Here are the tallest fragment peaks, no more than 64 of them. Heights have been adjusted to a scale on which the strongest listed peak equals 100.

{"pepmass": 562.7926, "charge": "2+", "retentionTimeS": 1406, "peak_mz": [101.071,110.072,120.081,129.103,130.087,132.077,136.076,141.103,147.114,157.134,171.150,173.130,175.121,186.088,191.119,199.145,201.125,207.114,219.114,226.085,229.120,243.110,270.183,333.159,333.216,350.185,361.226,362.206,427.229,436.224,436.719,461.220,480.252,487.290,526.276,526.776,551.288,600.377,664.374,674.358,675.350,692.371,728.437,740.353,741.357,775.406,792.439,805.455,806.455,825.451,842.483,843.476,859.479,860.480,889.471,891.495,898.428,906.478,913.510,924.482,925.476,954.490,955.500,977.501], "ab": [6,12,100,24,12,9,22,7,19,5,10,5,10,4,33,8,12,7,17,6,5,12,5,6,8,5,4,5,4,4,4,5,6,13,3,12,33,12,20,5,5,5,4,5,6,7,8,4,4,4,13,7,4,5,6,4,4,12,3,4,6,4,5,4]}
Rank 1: FANQIAM(ox)SVK
P(correct): 99%
Modifications: oxidation on M7
Elemental formula: C49H81N13O15S
Calculated mass: 1123.5696 Da
Precursor error: +0.9 ppm
Bond coverage: 7 of 9
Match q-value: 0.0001
Protein: Probable transcriptional regulatory protein HAH1 (YGR021W, P53212)
Taxon: Saccharomyces cerevisiae
Peaks accounted for: [(101.07, "imm(Q)"), (120.08, "imm(F)"), (129.10, "y1-H2O"), (130.09, "y1-NH3"), (147.11, "y1"), (186.09, "internal AN"), (191.12, "a2"), (219.11, "b2"), (243.11, "internal NQ"), (333.16, "b3"), (333.22, "y3"), (461.22, "b4"), (480.25, "y4"), (487.29, "y5-CH4SO"), (551.29, "y5"), (600.38, "y6-CH4SO"), (664.37, "y6"), (728.44, "y7-CH4SO"), (775.41, "y7-NH3"), (792.44, "y7"), (842.48, "y8-CH4SO"), (906.48, "y8"), (913.51, "y9-CH4SO")]

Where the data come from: The sample derives from Saccharomyces cerevisiae. The sample: material: mitochondria; genotype: fmp40 deletion; method: Orbitrap Exploris 480, DDA positive mode. Peptides were generated by digestion with trypsin. Fragmentation method: HCD.